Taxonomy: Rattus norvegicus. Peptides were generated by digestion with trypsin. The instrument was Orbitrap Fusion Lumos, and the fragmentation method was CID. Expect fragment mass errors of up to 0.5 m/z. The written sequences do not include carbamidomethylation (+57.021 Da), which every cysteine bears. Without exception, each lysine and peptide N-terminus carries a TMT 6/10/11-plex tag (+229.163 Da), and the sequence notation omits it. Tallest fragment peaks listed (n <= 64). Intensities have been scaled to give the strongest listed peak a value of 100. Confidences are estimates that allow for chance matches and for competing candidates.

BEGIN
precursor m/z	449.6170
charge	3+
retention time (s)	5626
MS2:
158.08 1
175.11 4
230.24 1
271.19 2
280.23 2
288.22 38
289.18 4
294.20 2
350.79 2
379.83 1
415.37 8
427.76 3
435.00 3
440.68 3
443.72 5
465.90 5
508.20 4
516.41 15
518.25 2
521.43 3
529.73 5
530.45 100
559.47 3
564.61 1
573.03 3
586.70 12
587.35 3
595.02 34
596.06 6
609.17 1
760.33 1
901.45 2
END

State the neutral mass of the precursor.
1345.829 Da, found by subtracting 1.00728 from the m/z and multiplying the difference by 3.

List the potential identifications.
#1 KIETELR, 0.99

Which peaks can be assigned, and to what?
175.11: y1, 288.22: y2, 518.25: y4, 760.33: y6, 587.35: b1, 294.20: b1^2, 415.37: b3^2, 465.90: b4^2, 530.45: b5^2, 586.70: b6^2, 271.19: y2-NH3, 521.43: b5-H2O^2, 559.47: a1, 443.72: p-H2O^3

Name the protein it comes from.
Calcyclin-binding protein (Cacybp, Q6AYK6), residues 37 to 43; the same sequence is also encoded elsewhere (other genes: 1).

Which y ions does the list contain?
y1, y2, y4 and y6.

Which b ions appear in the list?
b1, b3, b4, b5 and b6.